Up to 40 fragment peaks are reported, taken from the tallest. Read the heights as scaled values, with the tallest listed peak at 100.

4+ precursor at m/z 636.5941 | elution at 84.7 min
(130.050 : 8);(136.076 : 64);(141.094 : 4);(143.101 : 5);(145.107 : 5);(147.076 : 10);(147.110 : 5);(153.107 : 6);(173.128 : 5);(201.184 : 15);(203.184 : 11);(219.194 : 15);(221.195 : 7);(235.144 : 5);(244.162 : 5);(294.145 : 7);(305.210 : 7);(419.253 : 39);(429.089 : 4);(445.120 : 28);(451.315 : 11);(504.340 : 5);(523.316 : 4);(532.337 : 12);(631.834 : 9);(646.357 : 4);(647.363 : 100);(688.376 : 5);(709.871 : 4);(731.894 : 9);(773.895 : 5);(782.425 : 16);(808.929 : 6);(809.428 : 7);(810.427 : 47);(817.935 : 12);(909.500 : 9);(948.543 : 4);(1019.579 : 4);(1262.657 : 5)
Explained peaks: -
Proposed peptide: no reliable match

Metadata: Sample from Rattus rattus. Recorded for this sample: material: INS-1E insulinoma cells; strain: INS-1E. Digested with trypsin. Instrument: LTQ Orbitrap Velos (fragmentation by HCD).